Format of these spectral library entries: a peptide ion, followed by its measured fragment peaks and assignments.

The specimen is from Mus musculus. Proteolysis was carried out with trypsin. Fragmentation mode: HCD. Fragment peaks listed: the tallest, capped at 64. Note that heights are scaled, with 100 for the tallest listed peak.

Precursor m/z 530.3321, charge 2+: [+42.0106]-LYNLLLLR
81.070 | 5,
84.081 | 5,
86.097 | 20 "imm L/I",
102.092 | 2,
110.097 | 2,
112.112 | 2,
114.092 | 2,
120.081 | 3,
123.117 | 20,
128.107 | 100 "a1+",
136.076 | 17 "imm Y",
143.094 | 8,
145.050 | 3,
147.113 | 2,
166.159 | 3,
175.119 | 16 "y1+",
178.086 | 7,
184.133 | 5,
199.180 | 2 "internal-LL-CO",
200.140 | 3 "internal-NL-CO",
202.107 | 31,
204.137 | 2,
216.122 | 3,
227.139 | 3,
227.175 | 3 "internal-LL",
228.135 | 3 "internal-NL",
245.168 | 9,
271.176 | 4 "y2-NH3+",
273.159 | 13,
275.174 | 2,
278.114 | 4 "internal-YN",
284.185 | 8,
284.517 | 2,
284.683 | 12,
288.203 | 6 "y2+",
291.170 | 41 "a2+",
301.155 | 6 "b2-H2O+",
319.165 | 12 "b2+",
324.219 | 2,
325.723 | 4,
341.213 | 4,
363.154 | 2,
367.260 | 2,
384.262 | 2 "y3-NH3+",
384.735 | 4,
401.287 | 13 "y3+",
406.257 | 2,
426.272 | 3,
433.208 | 14 "b3+",
454.299 | 2 "internal-NLLL",
485.285 | 7,
514.371 | 25 "y4+",
526.325 | 2,
546.292 | 2 "b4+",
567.365 | 3,
627.455 | 22 "y5+",
685.390 | 2,
724.472 | 6 "y6-NH3+",
741.497 | 58 "y6+",
752.467 | 3,
758.393 | 2,
768.468 | 2,
887.534 | 4 "y7-NH3+",
904.560 | 18 "y7+"
Assignment confidence: 0.85